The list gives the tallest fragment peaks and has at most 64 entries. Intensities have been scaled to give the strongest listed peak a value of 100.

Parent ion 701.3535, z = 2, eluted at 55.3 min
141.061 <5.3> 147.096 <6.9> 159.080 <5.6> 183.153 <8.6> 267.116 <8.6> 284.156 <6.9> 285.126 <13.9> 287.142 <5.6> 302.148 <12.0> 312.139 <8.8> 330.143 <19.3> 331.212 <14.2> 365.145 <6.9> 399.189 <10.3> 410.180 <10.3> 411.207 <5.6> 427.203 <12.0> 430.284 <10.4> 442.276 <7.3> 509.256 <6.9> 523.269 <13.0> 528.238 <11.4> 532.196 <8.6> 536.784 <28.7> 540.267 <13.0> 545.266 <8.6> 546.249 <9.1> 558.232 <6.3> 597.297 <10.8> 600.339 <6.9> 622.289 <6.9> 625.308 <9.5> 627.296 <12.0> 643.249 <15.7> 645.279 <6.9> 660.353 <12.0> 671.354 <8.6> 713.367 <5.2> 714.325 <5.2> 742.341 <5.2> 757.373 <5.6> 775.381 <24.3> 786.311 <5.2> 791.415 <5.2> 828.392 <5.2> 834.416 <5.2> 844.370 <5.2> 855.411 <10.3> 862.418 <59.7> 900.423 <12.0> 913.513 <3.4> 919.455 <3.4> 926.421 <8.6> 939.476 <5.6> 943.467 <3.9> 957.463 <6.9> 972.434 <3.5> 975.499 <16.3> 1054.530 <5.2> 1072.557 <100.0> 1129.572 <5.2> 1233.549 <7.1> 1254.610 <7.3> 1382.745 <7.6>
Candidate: ASGNPLSDDDVIAK, 90%
Precursor error: +10.1 ppm; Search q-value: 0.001
Peaks accounted for: {"a4": 302.148, "b4": 330.143, "y10 2+": 536.784, "b6": 540.267, "y6": 660.353, "b8": 742.341, "y7-H2O": 757.373, "y7": 775.381, "y8": 862.418, "y9": 975.499, "y10-H2O": 1054.530, "y10": 1072.557}

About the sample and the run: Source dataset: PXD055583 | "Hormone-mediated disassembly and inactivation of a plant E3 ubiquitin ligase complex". In terms of species, the sample is from Arabidopsis thaliana. Digestion: trypsin. Instrument = TripleTOF 5600.